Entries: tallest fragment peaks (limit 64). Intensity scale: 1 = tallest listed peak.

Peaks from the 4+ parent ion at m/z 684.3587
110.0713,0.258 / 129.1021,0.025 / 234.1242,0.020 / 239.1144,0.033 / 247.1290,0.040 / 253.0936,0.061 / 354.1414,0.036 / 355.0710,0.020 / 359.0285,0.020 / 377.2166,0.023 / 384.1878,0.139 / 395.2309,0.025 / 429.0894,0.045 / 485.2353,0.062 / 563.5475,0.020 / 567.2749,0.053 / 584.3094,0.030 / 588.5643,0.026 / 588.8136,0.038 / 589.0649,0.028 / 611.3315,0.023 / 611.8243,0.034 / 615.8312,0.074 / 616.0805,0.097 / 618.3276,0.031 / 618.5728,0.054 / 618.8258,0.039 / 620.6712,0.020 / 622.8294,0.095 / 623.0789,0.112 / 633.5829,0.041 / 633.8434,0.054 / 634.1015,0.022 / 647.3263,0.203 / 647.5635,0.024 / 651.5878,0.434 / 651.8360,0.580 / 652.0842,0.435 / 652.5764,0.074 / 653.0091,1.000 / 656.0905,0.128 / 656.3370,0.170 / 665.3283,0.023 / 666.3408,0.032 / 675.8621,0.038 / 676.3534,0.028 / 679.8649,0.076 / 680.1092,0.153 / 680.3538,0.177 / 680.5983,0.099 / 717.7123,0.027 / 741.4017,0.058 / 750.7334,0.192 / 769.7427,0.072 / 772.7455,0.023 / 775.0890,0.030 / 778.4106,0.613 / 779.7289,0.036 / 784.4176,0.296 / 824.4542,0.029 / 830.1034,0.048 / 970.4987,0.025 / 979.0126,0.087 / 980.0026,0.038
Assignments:
247.1290,y2
384.1878,y3
485.2353,y4
584.3094,y5
778.4106,y7
567.2749,b10^2+
979.0126,b17^2+
653.0091,b17^3+
717.7123,b19^3+
750.7334,b20^3+
784.4176,b21^3+
830.1034,b22^3+
970.4987,b17-17^2+
234.1242,a2
680.1092,precursor-17^4+
239.1144,internal TH
253.0936,internal HD
354.1414,internal THD
395.2309,internal PPVT
110.0713,imm H
680.3538,precursor-17^4+ isotope
680.5983,precursor-17^4+ 2nd isotope
Top hit: NFGRSRSAQEPARKKQDPPVTHDL
Estimated confidence: 90%
Lower-ranked matches: none
Molecular formula: C116H188N40O37
Precursor neutral mass: 2733.406 Da
Order taken from the database: N1-E10, P11-D17, D23-L24

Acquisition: The study's record names Escherichia coli and Homo sapiens. Conditions of this sample: strain: A549; material: cells. The experiment did not involve protease digestion of the sample. MS instrument: Orbitrap Exploris 480 | fragmentation: HCD.